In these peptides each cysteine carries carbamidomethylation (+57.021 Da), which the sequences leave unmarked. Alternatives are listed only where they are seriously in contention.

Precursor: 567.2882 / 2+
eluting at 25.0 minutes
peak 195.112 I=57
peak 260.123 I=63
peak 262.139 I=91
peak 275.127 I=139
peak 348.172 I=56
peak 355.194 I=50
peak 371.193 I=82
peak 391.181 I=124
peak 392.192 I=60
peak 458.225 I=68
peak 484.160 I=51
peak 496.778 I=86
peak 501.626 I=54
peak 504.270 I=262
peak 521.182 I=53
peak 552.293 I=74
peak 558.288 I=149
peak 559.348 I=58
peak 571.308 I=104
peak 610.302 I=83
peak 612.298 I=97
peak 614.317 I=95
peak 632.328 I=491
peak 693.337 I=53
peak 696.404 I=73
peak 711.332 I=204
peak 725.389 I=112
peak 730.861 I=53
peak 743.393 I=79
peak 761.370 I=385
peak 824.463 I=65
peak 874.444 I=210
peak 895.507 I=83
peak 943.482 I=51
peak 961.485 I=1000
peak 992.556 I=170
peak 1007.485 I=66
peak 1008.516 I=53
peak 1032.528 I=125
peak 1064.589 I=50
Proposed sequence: TASLEQIEKD, secure
Elemental formula: C47H80N12O20; Theoretical neutral mass: 1132.5612 Da; Explained intensity: 67%; Protein's organism: Caulobacter vibrioides; Neutral mass: 1132.562 Da; Specificity: one end was not made by the enzyme
Interpreted peaks:
peak 195.112 I=57 (?)
peak 260.123 I=63 (b3)
peak 262.139 I=91 (y2)
peak 275.127 I=139 (?)
peak 348.172 I=56 (?)
peak 355.194 I=50 (b4-18)
peak 371.193 I=82 (LEQ internal)
peak 391.181 I=124 (y3)
peak 392.192 I=60 (?)
peak 458.225 I=68 (SLEQ internal)
peak 484.160 I=51 (?)
peak 496.778 I=86 (?)
peak 501.626 I=54 (?)
peak 504.270 I=262 (y4)
peak 521.182 I=53 (?)
peak 552.293 I=74 (?)
peak 558.288 I=149 (parent-18^2)
peak 559.348 I=58 (?)
peak 571.308 I=104 (?)
peak 610.302 I=83 (?)
peak 612.298 I=97 (b6-18)
peak 614.317 I=95 (y5-18)
peak 632.328 I=491 (y5)
peak 693.337 I=53 (?)
peak 696.404 I=73 (?)
peak 711.332 I=204 (?)
peak 725.389 I=112 (b7-18)
peak 730.861 I=53 (?)
peak 743.393 I=79 (b7)
peak 761.370 I=385 (y6)
peak 824.463 I=65 (?)
peak 874.444 I=210 (y7)
peak 895.507 I=83 (?)
peak 943.482 I=51 (y8-18)
peak 961.485 I=1000 (y8)
peak 992.556 I=170 (?)
peak 1007.485 I=66 (?)
peak 1008.516 I=53 (?)
peak 1032.528 I=125 (y9)
peak 1064.589 I=50 (?)

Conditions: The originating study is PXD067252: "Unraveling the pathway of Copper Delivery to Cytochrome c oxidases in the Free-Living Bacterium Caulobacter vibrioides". Biological source: Caulobacter vibrioides NA1000. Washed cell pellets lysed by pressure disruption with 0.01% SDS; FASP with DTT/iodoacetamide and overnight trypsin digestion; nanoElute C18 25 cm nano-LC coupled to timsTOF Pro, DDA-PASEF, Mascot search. Experimental condition: strain: NA1000; material: whole cells. Proteolytic enzyme: trypsin. The spectra were recorded on timsTOF Pro.